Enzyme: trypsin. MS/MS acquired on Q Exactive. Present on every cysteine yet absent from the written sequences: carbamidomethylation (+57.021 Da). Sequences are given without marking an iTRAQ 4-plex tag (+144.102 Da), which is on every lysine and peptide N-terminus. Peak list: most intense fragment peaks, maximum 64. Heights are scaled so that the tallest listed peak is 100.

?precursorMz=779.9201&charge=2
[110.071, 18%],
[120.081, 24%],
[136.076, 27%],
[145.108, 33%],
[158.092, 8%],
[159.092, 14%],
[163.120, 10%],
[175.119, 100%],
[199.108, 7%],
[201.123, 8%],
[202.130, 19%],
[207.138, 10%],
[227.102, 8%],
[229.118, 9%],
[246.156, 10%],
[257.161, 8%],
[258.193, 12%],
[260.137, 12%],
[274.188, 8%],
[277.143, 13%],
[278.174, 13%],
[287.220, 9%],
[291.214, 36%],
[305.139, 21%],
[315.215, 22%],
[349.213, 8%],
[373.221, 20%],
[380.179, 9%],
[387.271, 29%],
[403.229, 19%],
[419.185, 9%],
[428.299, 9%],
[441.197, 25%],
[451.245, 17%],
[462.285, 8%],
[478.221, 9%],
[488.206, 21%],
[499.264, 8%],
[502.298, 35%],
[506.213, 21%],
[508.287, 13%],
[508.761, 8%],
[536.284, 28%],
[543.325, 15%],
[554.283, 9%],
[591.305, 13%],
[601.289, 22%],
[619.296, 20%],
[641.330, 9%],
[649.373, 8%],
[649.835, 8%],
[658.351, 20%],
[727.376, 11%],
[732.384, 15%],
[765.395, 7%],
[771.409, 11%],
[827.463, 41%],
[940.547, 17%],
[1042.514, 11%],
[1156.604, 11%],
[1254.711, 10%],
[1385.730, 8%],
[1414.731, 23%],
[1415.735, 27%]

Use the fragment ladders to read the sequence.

Taking the precursor at m/z 779.9201 with its charge of 2+, we get a neutral mass of 1557.826 Da.

y series, reading in from the C-terminus, initial value water plus a proton (19.018):
y1 175.119: +156.101 = R
y2 274.188: +99.069 = V
y3 387.271: +113.083 = L/I
y4 502.298: +115.027 = D
y(n) 827.463: +325.165 = a gap that this step does not resolve
y(n) 940.547: +113.084 = L/I
y(n) 1254.711: +314.164 = a gap that this step does not resolve
The last y ion falls 304.12 short of MH+, which corresponds to C(+57.02) with the terminal +144.10

We read the b series from the N-terminus, starting from a proton (1.007):
b1 305.139: +304.132 = C(+57.02) with the terminal +144.10
b2 419.185: +114.046 = N
b3 506.213: +87.028 = S
b4 619.296: +113.083 = L/I
b5 732.384: +113.088 = L/I

Together the steps give CNSLL[gap 325.165]DLVR, with each open stretch written as its mass. L = Leu or Ile.

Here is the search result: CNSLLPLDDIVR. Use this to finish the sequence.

- PLD: calculated 325.164, observed 325.165
The whole peptide comes to 1557.831 Da, against 1557.826 measured.

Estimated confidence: 99%
Marked peaks: 145.108 [tag ion] | 158.092 [y1-NH3+] | 175.119 [y1+] | 257.161 [y2-NH3+] | 274.188 [y2+] | 277.143 [a1+] | 305.139 [b1+] | 387.271 [y3+] | 419.185 [b2+] | 441.197 [PLDD internal] | 478.221 [a3+] | 488.206 [b3-H2O+] | 502.298 [y4+] | 506.213 [b3+] | 554.283 [PLDDI internal] | 591.305 [a4+] | 601.289 [b4-H2O+] | 619.296 [b4+] | 732.384 [b5+] | 771.409 [prec-NH3++] | 827.463 [y7+] | 940.547 [y8+] | 1254.711 [y11+]